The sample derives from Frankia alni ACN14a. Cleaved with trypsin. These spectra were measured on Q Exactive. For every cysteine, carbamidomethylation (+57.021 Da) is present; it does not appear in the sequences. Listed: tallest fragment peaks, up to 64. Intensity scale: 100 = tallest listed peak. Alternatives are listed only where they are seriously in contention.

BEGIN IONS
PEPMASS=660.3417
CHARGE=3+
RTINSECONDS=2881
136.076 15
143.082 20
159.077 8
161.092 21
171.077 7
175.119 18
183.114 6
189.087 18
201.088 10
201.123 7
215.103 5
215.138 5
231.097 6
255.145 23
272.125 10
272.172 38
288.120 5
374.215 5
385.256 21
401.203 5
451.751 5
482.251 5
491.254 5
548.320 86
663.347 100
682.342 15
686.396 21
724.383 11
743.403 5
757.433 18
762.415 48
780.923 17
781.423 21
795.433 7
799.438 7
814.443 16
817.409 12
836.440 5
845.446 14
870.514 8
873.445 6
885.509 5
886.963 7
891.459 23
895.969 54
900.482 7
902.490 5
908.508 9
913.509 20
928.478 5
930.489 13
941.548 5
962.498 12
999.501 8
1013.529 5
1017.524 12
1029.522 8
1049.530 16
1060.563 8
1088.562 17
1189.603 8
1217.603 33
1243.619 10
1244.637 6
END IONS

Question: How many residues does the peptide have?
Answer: It has 17 residues.

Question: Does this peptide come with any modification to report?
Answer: No, nothing to report.

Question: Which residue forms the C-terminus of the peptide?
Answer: That is arginine (R).

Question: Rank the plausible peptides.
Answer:
* STTEIRELSAEVDYIPR (very strong)

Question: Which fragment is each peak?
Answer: 663.347 (y5) | 548.320 (y4) | 895.969 (y15++) | 762.415 (y6) | 272.172 (y2) | 1217.603 (b11) | 891.459 (y7) | 255.145 (y2-NH3) | 161.092 (a2) | 385.256 (y3) | 781.423 (y13++ 13C) | 189.087 (b2) | 175.119 (y1) | 1088.562 (b10) | 780.923 (y13++) | 1049.530 (y9) | 136.076 (Y immonium) | 845.446 (y14++) | 930.489 (b8) | 962.498 (y8) | 1017.524 (b9) | 817.409 (b7) | 724.383 (y12++) | 201.088 (int. AE) | 272.125 (b3-H2O) | 1060.563 (a10) | 159.077 (int. SA) | 1189.603 (a11) | 171.077 (b2-H2O) | 201.123 (int. LS) | 886.963 (y15-H2O++) | 873.445 (y7-H2O) | 231.097 (int. TE) | 183.114 (int. LS-H2O) | 288.120 (int. SAE) | 491.254 (int. VDYI) | 902.490 (a8) | 401.203 (int. ELSA) | 215.103 (int. VD) | 836.440 (y14-H2O++)